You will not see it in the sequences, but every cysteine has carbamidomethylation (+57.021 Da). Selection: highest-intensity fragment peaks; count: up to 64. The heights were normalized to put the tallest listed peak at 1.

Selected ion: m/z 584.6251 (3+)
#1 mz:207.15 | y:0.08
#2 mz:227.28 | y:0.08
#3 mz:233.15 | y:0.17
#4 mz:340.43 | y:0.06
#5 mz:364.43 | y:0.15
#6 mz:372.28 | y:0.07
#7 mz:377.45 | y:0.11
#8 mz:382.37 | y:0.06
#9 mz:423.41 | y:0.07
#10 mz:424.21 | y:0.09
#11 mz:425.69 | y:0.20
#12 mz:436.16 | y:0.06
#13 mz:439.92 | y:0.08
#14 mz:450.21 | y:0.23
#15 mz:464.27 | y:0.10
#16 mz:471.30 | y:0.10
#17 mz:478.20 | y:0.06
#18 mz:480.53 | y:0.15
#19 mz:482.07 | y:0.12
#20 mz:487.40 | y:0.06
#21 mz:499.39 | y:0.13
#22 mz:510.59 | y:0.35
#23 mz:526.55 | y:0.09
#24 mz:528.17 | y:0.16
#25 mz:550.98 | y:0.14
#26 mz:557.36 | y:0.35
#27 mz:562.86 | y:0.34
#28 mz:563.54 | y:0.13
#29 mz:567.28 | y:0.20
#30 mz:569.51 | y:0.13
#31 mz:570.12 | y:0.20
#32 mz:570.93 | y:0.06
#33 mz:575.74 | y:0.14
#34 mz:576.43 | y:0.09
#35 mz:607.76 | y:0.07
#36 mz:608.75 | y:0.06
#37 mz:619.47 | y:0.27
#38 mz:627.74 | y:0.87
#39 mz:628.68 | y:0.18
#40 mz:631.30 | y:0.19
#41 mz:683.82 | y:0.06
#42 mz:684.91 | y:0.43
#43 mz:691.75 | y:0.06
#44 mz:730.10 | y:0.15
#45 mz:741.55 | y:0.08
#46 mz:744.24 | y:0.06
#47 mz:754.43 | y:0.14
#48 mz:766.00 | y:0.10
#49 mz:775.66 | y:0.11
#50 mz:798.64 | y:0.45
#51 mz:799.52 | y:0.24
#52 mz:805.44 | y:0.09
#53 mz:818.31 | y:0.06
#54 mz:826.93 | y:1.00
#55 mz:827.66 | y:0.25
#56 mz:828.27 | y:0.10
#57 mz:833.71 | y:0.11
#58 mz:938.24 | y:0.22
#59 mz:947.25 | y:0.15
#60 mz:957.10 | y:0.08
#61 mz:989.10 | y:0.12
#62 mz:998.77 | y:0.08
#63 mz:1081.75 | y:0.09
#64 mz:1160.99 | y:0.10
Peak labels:
805.44  y6
562.86  y9(2+) +AFT
627.74  y10(2+) +E
683.82  y11(2+) +I
798.64  y13(2+) +DN
826.93  y14(2+) +G
499.39  b5
471.30  a5
Peptide matches: {"VGDNIEAFTMEKIER": 0.90}
Mods: none
Molecular formula: C75H122N20O26S
Precursor mass error: -1.4 ppm
Explained intensity: 29%
Backbone bonds with an ion: 6 of 14
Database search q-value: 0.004
Measured neutral mass: 1750.853 Da

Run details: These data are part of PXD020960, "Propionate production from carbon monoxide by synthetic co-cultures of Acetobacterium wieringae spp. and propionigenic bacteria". Species listed for the study: Acetobacterium wieringae and Anaerotignum neopropionicum DSM 3847. Digestion protease: trypsin. MS/MS on LTQ Orbitrap, fragmentation by CID. Expect fragment mass errors of up to 0.5 m/z.